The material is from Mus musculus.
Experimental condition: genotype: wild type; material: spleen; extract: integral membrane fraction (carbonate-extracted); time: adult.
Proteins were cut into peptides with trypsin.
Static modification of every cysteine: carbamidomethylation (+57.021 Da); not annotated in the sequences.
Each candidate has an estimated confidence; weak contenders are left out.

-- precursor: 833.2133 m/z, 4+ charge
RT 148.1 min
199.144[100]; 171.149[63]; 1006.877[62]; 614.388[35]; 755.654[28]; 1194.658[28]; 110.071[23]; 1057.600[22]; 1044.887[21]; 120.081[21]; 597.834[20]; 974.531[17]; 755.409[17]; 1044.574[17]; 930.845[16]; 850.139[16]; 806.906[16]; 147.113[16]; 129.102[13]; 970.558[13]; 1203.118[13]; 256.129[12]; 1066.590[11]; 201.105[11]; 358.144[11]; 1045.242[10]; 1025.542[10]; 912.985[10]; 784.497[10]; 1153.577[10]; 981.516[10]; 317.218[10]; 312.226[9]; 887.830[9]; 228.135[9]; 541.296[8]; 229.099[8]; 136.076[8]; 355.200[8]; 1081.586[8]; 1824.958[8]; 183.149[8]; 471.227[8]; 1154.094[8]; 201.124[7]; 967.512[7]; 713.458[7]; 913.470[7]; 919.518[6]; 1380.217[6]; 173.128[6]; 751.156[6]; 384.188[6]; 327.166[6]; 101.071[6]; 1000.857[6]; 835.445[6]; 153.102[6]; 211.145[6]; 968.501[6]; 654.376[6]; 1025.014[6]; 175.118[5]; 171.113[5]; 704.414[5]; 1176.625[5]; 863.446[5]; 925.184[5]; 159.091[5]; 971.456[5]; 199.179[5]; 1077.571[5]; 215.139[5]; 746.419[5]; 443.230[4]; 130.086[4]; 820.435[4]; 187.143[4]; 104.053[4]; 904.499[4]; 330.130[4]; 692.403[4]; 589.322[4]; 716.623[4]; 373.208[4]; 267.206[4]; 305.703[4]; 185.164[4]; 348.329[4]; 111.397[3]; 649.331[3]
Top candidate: VVLPMELPIRMLISSEDVLHSWAVPSLGLK (very strong, 99%)
Theoretical neutral mass: 3328.8291 Da | Mass error: -1.5 ppm | Matched intensity: 66% | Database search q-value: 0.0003 | Neutral mass: 3328.824 Da
Fragment ions: 104.053 -> imm(M), 110.071 -> imm(H), 129.102 -> y1-H2O, 130.086 -> y1-NH3, 147.113 -> y1, 159.091 -> imm(W), 171.113 -> int. AV, 171.149 -> a2, 173.128 -> int. IS-CO, 183.149 -> int. LP-CO, 199.144 -> b2, 201.105 -> int. PM-CO, 201.124 -> int. IS, 211.145 -> int. LP, 229.099 -> int. PM, 312.226 -> b3, 317.218 -> y3, 355.200 -> int. AVPS, 358.144 -> int. PME, 471.227 -> int. LPME, 589.322 -> y11-NH3^2, 597.834 -> y11^2, 614.388 -> y6, 654.376 -> y12^2, 713.458 -> y7, 755.409 -> y27^4, 755.654 -> y27^4 M+1, 784.497 -> y8, 850.139 -> y23^3, 887.830 -> y24^3, 912.985 -> y17^2, 930.845 -> y25^3, 967.512 -> b26^3, 970.558 -> y9, 974.531 -> y26^3, 1006.877 -> y27^3, 1044.574 -> y28^3, 1057.600 -> y10, 1194.658 -> y11, 1824.958 -> y17